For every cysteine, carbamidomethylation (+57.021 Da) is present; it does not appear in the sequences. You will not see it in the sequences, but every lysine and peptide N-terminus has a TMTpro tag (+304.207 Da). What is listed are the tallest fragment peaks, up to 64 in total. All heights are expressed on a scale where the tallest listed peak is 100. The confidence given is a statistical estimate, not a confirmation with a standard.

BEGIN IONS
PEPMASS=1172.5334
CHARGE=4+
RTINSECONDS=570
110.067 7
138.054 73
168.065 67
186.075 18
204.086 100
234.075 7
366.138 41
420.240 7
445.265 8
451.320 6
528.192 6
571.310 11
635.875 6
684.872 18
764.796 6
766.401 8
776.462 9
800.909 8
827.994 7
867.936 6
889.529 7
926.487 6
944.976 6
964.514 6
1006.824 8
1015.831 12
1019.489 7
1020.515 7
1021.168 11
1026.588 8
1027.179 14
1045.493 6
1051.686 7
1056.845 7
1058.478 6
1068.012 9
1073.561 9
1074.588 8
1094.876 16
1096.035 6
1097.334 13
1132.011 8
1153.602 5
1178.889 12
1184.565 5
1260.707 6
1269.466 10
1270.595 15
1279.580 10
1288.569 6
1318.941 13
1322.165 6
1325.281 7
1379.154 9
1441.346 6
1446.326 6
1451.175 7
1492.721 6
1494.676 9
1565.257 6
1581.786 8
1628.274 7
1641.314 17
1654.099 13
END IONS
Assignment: unassigned

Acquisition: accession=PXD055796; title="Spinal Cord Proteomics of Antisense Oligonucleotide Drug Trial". Sample source (organism): Homo sapiens. Recorded for this sample: run type: fraction series; material: spinal cord tissue; extract: high-pH reversed-phase peptide fraction; fraction: 60. Digestion of the proteins employed trypsin. Mass spectrometer: Orbitrap Astral. Fragmentation method: HCD.